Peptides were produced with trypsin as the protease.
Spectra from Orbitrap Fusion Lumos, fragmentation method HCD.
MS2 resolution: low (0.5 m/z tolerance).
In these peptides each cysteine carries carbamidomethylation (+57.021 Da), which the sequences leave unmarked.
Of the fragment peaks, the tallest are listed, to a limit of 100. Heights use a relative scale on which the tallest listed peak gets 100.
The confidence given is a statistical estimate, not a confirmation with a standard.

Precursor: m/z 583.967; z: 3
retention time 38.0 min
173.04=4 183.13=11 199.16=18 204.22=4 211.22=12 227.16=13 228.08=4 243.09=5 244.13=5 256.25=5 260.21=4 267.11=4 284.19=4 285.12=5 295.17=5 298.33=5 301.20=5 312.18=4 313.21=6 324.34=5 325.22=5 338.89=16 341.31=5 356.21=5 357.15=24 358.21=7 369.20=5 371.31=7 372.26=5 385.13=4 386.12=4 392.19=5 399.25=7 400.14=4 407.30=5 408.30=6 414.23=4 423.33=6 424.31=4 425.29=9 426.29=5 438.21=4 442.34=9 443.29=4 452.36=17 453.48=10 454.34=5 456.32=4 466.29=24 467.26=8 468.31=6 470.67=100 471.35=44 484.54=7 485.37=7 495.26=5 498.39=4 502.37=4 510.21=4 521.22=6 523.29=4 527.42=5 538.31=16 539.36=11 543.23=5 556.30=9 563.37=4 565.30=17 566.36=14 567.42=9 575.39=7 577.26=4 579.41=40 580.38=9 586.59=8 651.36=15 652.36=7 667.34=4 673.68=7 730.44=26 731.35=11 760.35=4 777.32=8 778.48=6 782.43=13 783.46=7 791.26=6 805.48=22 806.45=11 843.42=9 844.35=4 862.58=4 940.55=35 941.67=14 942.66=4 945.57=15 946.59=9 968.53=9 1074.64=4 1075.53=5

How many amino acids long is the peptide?
Length: 14 residues.

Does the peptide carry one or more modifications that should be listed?
No, there is none to report.

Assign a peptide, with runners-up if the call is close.
RPPDLPEYMIDYIK (secure)

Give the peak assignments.
260.21 is y2 | 423.33 is y3 | 538.31 is y4 | 651.36 is y5 | 782.43 is y6 | 945.57 is y7 | 1074.64 is y8 | 466.29 is b4 | 579.41 is b5 | 338.89 is b6++ | 805.48 is b7 | 968.53 is b8 | 940.55 is a8 | 467.26 is b4 13C | 580.38 is b5 13C | 652.36 is y5 13C | 783.46 is y6 13C | 806.45 is b7 13C | 946.59 is y7 13C